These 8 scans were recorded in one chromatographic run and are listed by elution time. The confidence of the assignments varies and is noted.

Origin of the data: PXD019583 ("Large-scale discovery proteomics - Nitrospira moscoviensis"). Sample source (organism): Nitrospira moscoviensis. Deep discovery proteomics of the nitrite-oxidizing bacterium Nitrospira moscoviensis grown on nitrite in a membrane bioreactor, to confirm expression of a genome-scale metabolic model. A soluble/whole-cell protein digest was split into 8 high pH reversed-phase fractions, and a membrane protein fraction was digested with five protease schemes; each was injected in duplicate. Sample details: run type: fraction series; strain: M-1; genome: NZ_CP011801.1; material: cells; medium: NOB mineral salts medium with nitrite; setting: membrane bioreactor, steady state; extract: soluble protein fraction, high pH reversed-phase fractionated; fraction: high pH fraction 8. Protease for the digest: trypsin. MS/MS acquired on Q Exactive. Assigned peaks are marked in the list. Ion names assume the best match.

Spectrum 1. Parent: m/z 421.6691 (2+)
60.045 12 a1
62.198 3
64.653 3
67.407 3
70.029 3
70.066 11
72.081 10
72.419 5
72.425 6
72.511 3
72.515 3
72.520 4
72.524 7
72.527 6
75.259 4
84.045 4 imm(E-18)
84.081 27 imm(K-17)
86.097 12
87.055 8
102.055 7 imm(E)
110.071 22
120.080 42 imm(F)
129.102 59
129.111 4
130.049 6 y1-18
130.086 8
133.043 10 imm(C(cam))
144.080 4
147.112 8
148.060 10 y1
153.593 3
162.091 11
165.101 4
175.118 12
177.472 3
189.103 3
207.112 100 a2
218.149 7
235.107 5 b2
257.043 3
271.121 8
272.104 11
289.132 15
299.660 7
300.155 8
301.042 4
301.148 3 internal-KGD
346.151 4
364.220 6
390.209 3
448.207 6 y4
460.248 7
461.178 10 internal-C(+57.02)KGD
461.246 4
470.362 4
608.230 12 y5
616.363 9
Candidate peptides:
  SFC(+57.02)KGDE (very weak)
Observed mass: 841.324 Da

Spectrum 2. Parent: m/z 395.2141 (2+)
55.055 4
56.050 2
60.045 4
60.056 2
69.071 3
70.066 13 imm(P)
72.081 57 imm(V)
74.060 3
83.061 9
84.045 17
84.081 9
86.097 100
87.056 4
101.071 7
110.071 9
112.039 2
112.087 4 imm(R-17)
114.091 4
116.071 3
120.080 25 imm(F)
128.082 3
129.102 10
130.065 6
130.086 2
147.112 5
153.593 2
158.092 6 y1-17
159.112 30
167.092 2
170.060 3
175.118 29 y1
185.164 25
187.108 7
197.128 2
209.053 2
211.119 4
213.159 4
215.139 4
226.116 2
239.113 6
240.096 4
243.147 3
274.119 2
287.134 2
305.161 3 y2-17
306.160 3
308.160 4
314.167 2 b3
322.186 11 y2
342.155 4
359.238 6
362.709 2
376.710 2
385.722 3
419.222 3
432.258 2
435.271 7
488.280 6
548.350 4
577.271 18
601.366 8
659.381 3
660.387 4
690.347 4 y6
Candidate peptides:
  VVDGPFR (weak)
Observed mass: 788.414 Da

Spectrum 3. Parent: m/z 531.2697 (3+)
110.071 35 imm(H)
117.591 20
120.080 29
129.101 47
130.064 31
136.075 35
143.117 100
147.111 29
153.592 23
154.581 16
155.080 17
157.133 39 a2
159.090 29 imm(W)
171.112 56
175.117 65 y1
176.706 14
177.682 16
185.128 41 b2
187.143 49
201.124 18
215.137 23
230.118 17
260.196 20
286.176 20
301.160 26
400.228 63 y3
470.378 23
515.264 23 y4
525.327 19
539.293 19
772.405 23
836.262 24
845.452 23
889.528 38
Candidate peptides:
  ALVGHQGDIWDPQR (weak)
Observed mass: 1590.787 Da

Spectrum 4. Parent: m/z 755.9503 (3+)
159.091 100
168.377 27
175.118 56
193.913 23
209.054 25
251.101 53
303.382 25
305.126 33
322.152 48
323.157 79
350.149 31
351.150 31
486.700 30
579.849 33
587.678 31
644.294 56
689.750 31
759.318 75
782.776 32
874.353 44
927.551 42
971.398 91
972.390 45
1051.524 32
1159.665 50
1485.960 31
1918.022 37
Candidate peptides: unknown
Observed mass: 2264.829 Da

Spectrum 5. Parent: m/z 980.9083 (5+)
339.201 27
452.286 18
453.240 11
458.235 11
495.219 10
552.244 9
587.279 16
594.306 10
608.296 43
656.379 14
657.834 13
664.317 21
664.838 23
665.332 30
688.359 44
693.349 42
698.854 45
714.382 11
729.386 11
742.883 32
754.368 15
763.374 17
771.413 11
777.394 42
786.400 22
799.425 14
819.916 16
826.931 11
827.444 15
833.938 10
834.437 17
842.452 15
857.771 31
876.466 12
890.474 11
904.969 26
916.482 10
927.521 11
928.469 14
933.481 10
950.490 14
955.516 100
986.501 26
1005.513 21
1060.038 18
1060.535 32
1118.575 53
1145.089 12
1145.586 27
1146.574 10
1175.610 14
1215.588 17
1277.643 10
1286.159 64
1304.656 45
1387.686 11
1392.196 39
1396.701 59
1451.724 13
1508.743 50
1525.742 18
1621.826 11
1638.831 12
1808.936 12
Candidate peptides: no reliable match
Observed mass: 4899.505 Da
Seems to contain ions of: GAPLLGFWYPAVPSDTLR [z=2] - 339.201 (b4), 452.286 (b5), 656.379 (b7), 688.359 (y6), 842.452 (b8), 955.516 (y9), 1005.513 (b9), 1304.656 (y11), 1451.724 (y12)

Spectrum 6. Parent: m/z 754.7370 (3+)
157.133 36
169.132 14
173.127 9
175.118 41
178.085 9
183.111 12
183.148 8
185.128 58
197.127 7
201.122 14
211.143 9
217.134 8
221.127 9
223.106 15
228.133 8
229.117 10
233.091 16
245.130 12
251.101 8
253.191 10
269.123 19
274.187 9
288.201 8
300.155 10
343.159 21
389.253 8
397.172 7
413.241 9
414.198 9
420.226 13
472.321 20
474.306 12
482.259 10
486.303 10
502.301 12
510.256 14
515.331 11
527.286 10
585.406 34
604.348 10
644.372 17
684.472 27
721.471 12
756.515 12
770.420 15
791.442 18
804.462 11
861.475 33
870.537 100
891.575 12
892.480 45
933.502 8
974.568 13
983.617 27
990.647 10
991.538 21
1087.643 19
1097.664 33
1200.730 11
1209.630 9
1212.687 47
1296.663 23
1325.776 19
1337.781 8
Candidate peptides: unidentified
Observed mass: 2261.189 Da
Seems to contain ions of: IALDNLDAVIALIR [z=2] - 175.118 (y1), 185.128 (b2), 288.201 (y2), 413.241 (b4), 472.321 (y4), 527.286 (b5), 585.406 (y5), 684.472 (y6), 870.537 (y8), 1097.664 (y10), 1212.687 (y11), 1325.776 (y12)

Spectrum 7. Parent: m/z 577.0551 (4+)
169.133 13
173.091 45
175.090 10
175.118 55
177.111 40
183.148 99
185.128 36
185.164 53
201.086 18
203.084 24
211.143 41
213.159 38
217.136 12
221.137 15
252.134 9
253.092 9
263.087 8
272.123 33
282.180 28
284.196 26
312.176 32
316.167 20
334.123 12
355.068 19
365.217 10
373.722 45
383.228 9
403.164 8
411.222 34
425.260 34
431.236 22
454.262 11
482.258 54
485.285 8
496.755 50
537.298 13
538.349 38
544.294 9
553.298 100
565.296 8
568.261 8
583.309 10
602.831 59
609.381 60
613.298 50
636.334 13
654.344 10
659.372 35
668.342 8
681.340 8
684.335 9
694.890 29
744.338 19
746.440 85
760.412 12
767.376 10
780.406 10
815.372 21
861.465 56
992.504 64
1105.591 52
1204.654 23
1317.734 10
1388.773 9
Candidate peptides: unidentified
Observed mass: 2304.191 Da

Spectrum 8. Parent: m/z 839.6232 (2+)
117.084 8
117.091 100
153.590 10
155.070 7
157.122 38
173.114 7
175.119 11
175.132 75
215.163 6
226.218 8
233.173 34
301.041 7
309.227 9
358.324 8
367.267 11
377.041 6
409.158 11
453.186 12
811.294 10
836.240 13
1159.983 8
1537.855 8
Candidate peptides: no confident match
Observed mass: 1677.232 Da